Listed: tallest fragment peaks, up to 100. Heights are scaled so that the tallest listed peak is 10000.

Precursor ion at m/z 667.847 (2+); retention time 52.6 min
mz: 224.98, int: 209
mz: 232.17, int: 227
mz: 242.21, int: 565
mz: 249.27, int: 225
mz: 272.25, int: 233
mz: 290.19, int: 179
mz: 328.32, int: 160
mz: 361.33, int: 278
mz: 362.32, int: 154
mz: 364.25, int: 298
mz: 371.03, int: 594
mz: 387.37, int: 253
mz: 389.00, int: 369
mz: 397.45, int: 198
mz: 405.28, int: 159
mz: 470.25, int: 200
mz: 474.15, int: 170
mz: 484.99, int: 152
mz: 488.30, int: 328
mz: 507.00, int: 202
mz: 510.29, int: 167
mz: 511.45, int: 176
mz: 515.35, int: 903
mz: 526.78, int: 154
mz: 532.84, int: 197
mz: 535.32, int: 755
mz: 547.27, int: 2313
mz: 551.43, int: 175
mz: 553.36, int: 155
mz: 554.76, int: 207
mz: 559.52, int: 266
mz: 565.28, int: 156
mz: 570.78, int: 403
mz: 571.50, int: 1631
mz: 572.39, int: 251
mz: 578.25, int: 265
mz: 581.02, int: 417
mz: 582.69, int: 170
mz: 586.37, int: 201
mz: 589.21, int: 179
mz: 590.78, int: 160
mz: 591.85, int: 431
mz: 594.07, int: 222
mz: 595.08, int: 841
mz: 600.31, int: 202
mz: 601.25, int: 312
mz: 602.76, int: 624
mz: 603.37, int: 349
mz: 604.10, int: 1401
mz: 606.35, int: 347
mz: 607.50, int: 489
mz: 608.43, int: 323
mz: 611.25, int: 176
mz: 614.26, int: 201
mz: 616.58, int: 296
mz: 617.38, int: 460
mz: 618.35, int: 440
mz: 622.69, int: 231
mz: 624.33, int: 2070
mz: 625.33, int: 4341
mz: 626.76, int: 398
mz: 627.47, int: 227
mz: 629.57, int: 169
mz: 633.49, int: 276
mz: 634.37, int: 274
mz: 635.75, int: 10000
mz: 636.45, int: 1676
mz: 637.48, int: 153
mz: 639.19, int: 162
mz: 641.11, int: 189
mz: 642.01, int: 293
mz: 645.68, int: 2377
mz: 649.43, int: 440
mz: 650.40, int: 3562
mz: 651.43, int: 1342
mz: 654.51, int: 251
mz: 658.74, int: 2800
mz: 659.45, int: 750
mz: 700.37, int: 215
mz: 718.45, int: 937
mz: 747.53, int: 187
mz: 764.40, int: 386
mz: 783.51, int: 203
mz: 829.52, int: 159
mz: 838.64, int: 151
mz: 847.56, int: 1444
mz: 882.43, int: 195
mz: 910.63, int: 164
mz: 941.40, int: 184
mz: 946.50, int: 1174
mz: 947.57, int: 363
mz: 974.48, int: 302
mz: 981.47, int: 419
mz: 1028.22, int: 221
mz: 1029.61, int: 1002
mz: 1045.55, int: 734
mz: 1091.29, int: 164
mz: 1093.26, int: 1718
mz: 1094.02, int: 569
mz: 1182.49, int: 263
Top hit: QIC[Carbamidomethyl]LSGLHSWK[Label:13C(6)] (0.35)
Marked peaks: 658.74 -> parent-H2O++ | 547.27 -> y_9++ | 604.10 -> y_10++ | 515.35 -> b_4 | 595.08 -> y_10-H2O++ | 242.21 -> b_2

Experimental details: organism=Mus musculus. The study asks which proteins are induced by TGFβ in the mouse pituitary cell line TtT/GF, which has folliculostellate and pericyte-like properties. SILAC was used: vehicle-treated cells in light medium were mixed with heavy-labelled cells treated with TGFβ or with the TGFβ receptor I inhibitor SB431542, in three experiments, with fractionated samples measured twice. Sample conditions: strain: TtT/GF; material: cultured cells; silac mix: vehicle (light) and TGFβ (heavy); fraction: fraction 16. Enzyme: trypsin. Spectrometer: LTQ Orbitrap. MS2 resolution: low (0.5 m/z tolerance).